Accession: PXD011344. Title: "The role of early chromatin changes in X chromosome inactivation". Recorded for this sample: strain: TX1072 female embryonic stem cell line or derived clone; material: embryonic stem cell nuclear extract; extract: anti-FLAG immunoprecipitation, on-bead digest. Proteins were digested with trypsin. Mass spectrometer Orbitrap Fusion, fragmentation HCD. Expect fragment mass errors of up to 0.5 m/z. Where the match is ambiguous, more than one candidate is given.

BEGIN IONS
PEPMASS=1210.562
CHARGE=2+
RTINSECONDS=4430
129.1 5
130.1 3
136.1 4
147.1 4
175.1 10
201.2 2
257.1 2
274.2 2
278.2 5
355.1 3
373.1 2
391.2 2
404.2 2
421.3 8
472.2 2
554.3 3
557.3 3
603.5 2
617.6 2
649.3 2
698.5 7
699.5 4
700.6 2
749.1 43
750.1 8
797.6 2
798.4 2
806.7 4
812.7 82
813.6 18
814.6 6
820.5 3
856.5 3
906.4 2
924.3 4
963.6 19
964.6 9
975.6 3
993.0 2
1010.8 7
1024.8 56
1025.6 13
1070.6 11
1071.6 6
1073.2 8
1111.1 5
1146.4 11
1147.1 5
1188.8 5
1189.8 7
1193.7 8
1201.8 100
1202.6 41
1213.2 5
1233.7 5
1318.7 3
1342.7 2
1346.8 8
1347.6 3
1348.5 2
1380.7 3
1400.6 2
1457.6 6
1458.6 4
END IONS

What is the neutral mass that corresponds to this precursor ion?
2419.109 Da, which is the difference m/z − 1.00728 multiplied by 2.

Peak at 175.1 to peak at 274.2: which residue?
Between the peaks lies a gap of 99.1, matching valine (V), for which the residue mass is 99.1.

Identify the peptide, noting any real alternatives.
EAGDVCYADVYRDGTGVVEFVR
Match confidence: 99%

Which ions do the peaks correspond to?
175.1 -> y_1, 274.2 -> y_2, 421.3 -> y_3, 649.3 -> y_5, 963.6 -> y_9, 749.1 -> y_13++, 806.7 -> y_14++, 1024.8 -> y_18++, 1146.4 -> y_21++, 201.2 -> b_2, 373.1 -> b_4, 472.2 -> b_5, 924.3 -> b_9, 1342.7 -> b_12, 1457.6 -> b_13, 404.2 -> y_3-NH3, 1380.7 -> y_12-NH3, 1073.2 -> y_19-H2O++, 355.1 -> b_4-H2O, 557.3 -> b_6-H2O, 1201.8 -> prec-H2O++, 136.1 -> Imm-Y, 964.6 -> y_9 isotope, 1458.6 -> b_13 isotope

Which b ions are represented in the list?
b2, b4, b5, b9, b12 and b13.

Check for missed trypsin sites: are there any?
1 missed, following R12.